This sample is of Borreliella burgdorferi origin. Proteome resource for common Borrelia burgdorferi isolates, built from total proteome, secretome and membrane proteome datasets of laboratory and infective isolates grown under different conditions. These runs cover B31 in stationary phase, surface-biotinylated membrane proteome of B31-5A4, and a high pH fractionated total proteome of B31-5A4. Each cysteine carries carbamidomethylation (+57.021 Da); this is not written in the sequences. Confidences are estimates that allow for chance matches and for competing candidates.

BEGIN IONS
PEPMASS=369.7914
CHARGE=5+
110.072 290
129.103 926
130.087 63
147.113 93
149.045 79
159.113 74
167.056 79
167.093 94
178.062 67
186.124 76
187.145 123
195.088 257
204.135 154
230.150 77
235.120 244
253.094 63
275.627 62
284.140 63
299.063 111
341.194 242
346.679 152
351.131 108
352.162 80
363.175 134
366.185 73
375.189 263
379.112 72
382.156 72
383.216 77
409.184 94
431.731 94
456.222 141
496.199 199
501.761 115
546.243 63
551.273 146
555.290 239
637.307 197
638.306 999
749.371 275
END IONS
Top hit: TKPHM[Oxidation]NVGTIGHVDHGK via the M+1 peak
Reliability: confident, 99%
Chemical formula: C78H126N26O24S; Calculated mass: 1842.9159 Da; Bond coverage: 10 of 16; Observed mass: 1843.921 Da (M+1 peak)
Annotation: 110.07 H immonium | 129.10 y1-H2O+ | 130.09 y1-NH3+ | 147.11 y1+ | 186.12 y2-H2O+ | 204.14 y2+ | 230.15 b2+ | 341.19 y3+ | 346.68 y6++ | 352.16 int(HVD) | 363.18 b6++ | 366.19 precursor-NH3^5 | 375.19 y7++ | 382.16 int(PHM[Oxidation]) | 409.18 int(GHVD) | 431.73 y8++ | 456.22 y4+ | 496.20 int(PHM[Oxidation]N) | 501.76 y10-H2O++ | 555.29 y5+ | 749.37 y7+